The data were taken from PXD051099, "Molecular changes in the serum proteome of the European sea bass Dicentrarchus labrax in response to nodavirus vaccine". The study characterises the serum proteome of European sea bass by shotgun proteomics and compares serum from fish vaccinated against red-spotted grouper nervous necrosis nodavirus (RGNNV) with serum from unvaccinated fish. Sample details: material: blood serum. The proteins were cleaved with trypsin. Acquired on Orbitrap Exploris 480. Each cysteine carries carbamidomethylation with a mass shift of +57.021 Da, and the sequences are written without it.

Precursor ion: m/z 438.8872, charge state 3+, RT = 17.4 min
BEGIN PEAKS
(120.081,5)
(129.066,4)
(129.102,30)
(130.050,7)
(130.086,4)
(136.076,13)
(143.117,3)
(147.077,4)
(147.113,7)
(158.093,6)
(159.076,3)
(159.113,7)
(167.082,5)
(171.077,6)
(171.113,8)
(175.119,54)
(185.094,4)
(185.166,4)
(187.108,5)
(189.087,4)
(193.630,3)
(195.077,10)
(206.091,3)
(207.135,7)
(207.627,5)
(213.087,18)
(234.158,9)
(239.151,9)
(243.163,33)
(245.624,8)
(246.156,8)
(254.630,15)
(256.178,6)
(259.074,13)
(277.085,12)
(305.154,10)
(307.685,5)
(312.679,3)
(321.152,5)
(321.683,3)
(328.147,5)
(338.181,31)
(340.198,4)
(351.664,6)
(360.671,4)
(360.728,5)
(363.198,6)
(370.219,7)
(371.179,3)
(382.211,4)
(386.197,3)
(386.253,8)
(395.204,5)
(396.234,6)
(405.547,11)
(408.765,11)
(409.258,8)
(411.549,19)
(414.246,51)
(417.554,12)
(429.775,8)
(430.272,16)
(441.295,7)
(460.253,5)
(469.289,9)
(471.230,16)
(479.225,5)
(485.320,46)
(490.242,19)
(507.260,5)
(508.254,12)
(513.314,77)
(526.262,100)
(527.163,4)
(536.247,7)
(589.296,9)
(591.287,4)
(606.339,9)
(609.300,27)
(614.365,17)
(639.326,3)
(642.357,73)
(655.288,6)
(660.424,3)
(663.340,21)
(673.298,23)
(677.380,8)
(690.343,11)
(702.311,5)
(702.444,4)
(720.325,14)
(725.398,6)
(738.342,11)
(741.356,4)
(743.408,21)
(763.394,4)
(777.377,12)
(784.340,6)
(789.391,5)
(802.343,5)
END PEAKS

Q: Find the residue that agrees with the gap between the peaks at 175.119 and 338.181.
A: A residue mass of 163.063, that of tyrosine (Y), matches the observed gap of 163.062.

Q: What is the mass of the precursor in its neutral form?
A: It comes to 1313.640 Da, via (m/z − 1.00728) × 3.

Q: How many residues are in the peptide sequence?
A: 11 amino acid residues.

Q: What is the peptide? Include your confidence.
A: VRGTVEM[Oxidation]STYR
Estimated confidence: almost certain

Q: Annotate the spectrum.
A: 175.119 [y1], 338.181 [y2], 526.262 [y4], 673.298 [y5], 802.343 [y6], 256.178 [b2], 414.246 [b4], 207.627 [b4++], 513.314 [b5], 642.357 [b6], 321.683 [b6++], 789.391 [b7], 395.204 [b7++], 158.093 [y1-NH3], 321.152 [y2-NH3], 508.254 [y4-H2O], 254.630 [y4-H2O++], 609.300 [y5-CH4SO], 655.288 [y5-H2O], 328.147 [y5-H2O++], 738.342 [y6-CH4SO], 239.151 [b2-NH3], 120.081 [b2-NH3++], 396.234 [b4-H2O], 312.679 [b6-H2O++], 725.398 [b7-CH4SO], 386.197 [b7-H2O++], 386.253 [a4], 485.320 [a5], 614.365 [a6], 417.554 [precursor-CH4SO+++], 159.076 [internal-GT], 171.077 [internal-ST-H2O], 189.087 [internal-ST], 259.074 [internal-EM[Oxidation]-H2O], 277.085 [internal-EM[Oxidation]], 136.076 [Y immonium]

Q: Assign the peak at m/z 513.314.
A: m/z: 513.314 | Ion: b5 | Description: the first 5 residues (VRGTV), charge 1+

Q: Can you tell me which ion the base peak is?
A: m/z 526.262 is labelled y4, which refers to the last 4 residues (STYR), charge 1+.

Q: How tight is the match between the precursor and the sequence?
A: That is an error of 0.0 ppm, since the calculated m/z is 438.8872.

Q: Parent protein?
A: Complement component C9 (A0A8C4F532), residues 349 to 359.